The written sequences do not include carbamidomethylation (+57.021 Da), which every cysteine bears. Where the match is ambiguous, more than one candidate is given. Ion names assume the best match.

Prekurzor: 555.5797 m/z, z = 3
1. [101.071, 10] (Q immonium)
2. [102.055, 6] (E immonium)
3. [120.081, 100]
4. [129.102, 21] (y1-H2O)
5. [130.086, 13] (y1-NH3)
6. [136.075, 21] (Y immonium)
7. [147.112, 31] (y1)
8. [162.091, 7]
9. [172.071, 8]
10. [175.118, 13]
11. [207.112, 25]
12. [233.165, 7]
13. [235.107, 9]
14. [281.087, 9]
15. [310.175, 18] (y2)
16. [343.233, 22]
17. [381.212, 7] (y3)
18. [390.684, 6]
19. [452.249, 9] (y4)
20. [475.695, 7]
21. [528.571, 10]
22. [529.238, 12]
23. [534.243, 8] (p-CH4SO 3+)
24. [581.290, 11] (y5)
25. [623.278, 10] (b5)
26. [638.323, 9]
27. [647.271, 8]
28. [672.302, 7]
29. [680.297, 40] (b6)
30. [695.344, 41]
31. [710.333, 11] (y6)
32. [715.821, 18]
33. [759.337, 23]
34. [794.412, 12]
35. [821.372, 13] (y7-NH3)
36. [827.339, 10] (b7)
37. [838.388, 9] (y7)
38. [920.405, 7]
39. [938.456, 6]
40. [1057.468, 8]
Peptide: RYTSN[Deamidated]GM[Oxidation]QEEAAYK (95%)
Modifications: deamidation on N5 and oxidation on M7
Chemical formula: C69H105N19O27S
Intensity explained: 40%
Cleavages seen: 9 of 13
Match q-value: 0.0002
Neutral mass: 1663.717 Da
Order not shown by the fragments: R1-N5

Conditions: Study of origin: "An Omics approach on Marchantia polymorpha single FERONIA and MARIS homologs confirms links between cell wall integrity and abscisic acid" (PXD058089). Sample species: Marchantia polymorpha. Experimental condition: run type: fraction series; material: thallus with rhizoids; pooled conditions: Tak-1, Tak-2, Mpfer-1, Mpmri-1; extract: strong cation exchange fractionation; fraction: SCX fraction 6. Protein cleavage by trypsin. Tandem mass spectra were obtained on Q Exactive Plus by means of HCD fragmentation.